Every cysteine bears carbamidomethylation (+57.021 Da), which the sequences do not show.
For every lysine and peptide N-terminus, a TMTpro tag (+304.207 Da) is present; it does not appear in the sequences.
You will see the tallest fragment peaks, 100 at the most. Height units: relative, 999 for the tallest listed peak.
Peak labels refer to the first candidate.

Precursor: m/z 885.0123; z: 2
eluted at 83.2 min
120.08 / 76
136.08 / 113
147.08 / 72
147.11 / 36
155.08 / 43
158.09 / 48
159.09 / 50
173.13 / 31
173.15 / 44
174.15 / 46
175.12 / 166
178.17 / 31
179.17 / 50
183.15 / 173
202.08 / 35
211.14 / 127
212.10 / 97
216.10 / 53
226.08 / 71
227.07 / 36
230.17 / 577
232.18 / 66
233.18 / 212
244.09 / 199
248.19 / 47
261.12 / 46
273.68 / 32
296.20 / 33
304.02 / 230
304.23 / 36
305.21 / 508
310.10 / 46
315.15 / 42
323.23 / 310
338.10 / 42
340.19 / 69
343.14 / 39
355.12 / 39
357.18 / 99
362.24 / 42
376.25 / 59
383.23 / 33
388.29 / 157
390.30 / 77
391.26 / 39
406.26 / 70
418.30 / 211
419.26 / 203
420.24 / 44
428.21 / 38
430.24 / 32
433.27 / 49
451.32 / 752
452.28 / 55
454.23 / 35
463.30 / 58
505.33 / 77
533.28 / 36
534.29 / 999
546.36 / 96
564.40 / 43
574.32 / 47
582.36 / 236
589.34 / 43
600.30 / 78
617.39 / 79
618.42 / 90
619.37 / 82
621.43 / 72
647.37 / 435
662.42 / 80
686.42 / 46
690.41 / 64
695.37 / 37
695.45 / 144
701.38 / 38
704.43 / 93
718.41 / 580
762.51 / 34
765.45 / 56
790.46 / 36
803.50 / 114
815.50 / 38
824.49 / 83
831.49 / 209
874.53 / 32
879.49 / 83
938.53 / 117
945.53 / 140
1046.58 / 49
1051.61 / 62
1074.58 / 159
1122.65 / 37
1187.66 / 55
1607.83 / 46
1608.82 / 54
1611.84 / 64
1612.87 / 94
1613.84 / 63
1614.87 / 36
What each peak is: 305.21 -> cleaved tag | 357.18 -> internal INE | 391.26 -> a1 | 419.26 -> b1 | 428.21 -> internal AINE | 451.32 -> y1 | 534.29 -> b2 | 582.36 -> y2 | 619.37 -> a3 | 647.37 -> b3 | 690.41 -> a4 | 695.45 -> y3 | 701.38 -> b4-NH3 | 718.41 -> b4 | 803.50 -> a5 | 824.49 -> y4 | 831.49 -> b5 | 938.53 -> y5 | 945.53 -> b6 | 1046.58 -> a7 | 1051.61 -> y6 | 1074.58 -> b7 | 1122.65 -> y7 | 1187.66 -> b8
Interpretation: NDIAINELMK
Reliability: 99%
Elemental formula: C65[13C]14H135N15[15N]4O23S | Precursor error: +2.9 ppm | Intensity explained: 47% | Protein's organism: Rattus norvegicus | Measured neutral mass: 1768.010 Da | Order not fixed by the main ion series: none
Apparently also in the isolation window: TVLM[Oxidation]NPNIASVQTNEVGLK/3 at m/z 884.84, with 505.33 -> b2 | 564.40 -> y2 | 618.42 -> b3 | 621.43 -> y3 | 765.45 -> b4 | 879.49 -> b5

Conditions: organism=Rattus norvegicus. Male Wistar rats were fed the direct thyroid toxicant propylthiouracil or the indirect toxicant phenytoin at two doses for 2 or 4 weeks, or 4 weeks plus 2 weeks recovery, with vehicle-diet controls, to study thyroid toxicity by multi-omics. Liver and thyroid proteomes were measured in TMTpro 16-plex mixes, each combining treatment groups, controls and a pooled reference. The runs here are the two fractions of one liver TMT mix. The sample: strain: Wistar (RjHan:WI), male; material: liver; fraction: 1. For digestion, trypsin was used. Instrument used: Q Exactive HF. Fragmentation used: HCD.